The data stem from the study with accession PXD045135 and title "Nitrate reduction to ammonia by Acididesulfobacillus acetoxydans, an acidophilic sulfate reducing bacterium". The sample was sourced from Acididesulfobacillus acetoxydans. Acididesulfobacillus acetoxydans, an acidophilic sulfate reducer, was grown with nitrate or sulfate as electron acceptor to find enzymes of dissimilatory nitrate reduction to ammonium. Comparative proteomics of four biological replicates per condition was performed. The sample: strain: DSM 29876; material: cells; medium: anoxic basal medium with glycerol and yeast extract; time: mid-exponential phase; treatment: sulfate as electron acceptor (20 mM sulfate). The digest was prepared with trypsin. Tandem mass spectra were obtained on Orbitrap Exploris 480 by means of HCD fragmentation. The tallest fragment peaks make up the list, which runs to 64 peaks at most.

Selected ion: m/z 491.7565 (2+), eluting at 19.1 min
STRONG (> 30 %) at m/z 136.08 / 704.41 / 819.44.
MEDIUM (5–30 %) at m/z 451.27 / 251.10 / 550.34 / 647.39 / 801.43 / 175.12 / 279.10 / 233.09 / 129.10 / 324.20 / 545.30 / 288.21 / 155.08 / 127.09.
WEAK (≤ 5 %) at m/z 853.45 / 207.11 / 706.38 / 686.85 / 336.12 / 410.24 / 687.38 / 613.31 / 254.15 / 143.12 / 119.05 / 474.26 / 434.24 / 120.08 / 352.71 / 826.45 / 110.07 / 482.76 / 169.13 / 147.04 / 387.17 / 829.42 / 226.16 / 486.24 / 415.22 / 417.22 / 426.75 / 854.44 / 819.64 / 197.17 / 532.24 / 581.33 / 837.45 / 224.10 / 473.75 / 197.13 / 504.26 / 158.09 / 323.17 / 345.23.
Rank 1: YDGPVYIR, favoured; alternatively YDGPVYLR, outside chance
These differ only by I and L, which have the same mass.
Observed mass: 981.498 Da
Peak identities, assuming the first:
* 175.12 = y1
* 288.21 = y2
* 451.27 = y3
* 550.34 = y4
* 647.39 = y5
* 324.20 = y5++
* 704.41 = y6
* 352.71 = y6++
* 819.44 = y7
* 279.10 = b2
* 336.12 = b3
* 532.24 = b5
* 158.09 = y1-NH3
* 434.24 = y3-NH3
* 687.38 = y6-NH3
* 801.43 = y7-H2O
* 251.10 = a2
* 127.09 = internal GP-CO
* 155.08 = internal GP
* 169.13 = internal PV-CO
* 197.13 = internal PV
* 254.15 = internal GPV
* 417.22 = internal GPVY
* 136.08 = immonium Y